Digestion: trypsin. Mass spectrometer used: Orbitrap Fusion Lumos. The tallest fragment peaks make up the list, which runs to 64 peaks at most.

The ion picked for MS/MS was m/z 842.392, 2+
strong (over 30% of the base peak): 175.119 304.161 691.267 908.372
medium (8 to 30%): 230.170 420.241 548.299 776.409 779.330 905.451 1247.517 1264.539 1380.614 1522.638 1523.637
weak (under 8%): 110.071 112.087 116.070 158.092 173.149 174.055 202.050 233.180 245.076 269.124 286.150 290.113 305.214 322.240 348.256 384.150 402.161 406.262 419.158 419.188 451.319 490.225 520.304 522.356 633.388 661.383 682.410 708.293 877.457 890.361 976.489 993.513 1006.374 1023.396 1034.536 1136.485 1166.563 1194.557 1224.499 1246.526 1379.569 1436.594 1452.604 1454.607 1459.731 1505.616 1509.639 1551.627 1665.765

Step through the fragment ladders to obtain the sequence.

The neutral mass calculated from the precursor m/z 842.392 and charge 2+ is 1682.769 Da.

Here is the y series, read from the C-terminus and starting from water plus a proton (19.018):
y1 175.119: +156.101 = R
y2 304.161: +129.042 = E
y3 419.188: +115.027 = D
y4 490.225: +71.037 = A
y? 708.293: +218.068 = maybe A + M(+15.99), or M + S; order not shown
y? 779.330: +71.037 = A
y? 908.372: +129.042 = E
y? 1023.396: +115.024 = D
y? 1136.485: +113.089 = L/I
y? 1264.539: +128.054 = Q
Gap between the last y ion and the whole peptide (MH+): 419.24 = D with the terminal +304.21

We read the b series from the N-terminus, starting from a proton (1.007):
b1 420.241: +419.234 = D with the terminal +304.21
b2 548.299: +128.058 = Q
b3 661.383: +113.084 = L/I
b4 776.409: +115.026 = D
b5 905.451: +129.042 = E
b6 976.489: +71.038 = A
b? 1194.557: +218.068 = maybe A + M(+15.99), or M + S; order not shown
b? 1380.614: +186.057 = maybe A + D, or E + G; order not shown
From: last b ion; to: whole peptide (MH+ - H2O); difference: 285.15 = maybe E + R, or V + W; order not shown

The steps fix [TMTpro]-DQLDEA{218.068}ADER, where a mass stands for residues that they leave open. I and L are not distinguished.

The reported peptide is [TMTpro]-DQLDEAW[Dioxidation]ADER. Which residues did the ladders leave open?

218.068 = W[Dioxidation] (calculated 218.069)
Total: 1682.771 Da calculated, 1682.769 Da from the precursor.

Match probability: 90%
Peak annotations: immonium R-NH3 112.087, y1-NH3 158.092, y1 175.119, int(DE) 245.076, y2-H2O 286.150, int(AW[Dioxidation]) 290.113, y2 304.161, cleaved tag 305.214, y3-NH3 402.161, int(EAW[Dioxidation]) 419.158, y3 419.188, b1 420.241, y4 490.225, a2 520.304, b2 548.299, a3 633.388, b3 661.383, y5-NH3 691.267, y5 708.293, b4 776.409, y6 779.330, a5 877.457, y7-H2O 890.361, b5 905.451, y7 908.372, b6 976.489, y8-NH3 1006.374, y8 1023.396, y9 1136.485, a7 1166.563, b7 1194.557, y10-H2O 1246.526, y10-NH3 1247.517, y10 1264.539, b9 1380.614